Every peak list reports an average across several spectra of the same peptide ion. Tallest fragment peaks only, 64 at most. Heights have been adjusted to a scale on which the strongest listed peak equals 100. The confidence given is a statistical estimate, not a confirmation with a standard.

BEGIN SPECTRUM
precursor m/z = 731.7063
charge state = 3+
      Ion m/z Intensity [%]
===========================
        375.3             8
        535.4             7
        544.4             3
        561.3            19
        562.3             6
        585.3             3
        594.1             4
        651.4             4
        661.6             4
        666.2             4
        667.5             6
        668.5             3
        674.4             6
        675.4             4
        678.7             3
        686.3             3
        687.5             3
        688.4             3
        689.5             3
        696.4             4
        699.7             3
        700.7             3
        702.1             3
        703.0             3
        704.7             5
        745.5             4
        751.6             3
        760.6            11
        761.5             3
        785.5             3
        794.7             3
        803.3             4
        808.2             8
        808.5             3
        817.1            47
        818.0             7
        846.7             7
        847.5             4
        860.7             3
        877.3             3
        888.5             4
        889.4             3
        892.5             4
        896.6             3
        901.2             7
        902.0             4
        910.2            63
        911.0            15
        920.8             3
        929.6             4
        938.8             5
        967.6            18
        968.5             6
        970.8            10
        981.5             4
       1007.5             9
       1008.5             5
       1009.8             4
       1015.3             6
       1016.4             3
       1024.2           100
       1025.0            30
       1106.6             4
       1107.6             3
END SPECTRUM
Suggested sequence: RGPVTM(ox)SAISAVDM(ox)ALWDIK, probability 99%
Formula: C95H157N25O30S2
Calculated mass: 2192.0970 Da
Backbone bonds with an ion: 8 of 19
Protein match: Starvation-sensing protein RspA (rspA, P38104)
Residues the ladder does not order: R1-I9, S10-A11, D13-A15
Fragment ions: 1024.2 -> b19^2 | 910.2 -> b17^2 | 817.1 -> b16^2 | 561.3 -> y4 | 967.6 -> b18^2 | 760.6 -> b15^2 | 1007.5 -> y8 | 375.3 -> y3 | 674.4 -> y5 | 562.3 -> y4 isotope | 1008.5 -> y8 isotope | 1106.6 -> y9 | 929.6 -> b9 | 1107.6 -> y9 isotope

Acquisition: Material from Escherichia coli was analysed. Fragmentation method: CID. The fragment scans are low resolution (about ±0.5 m/z).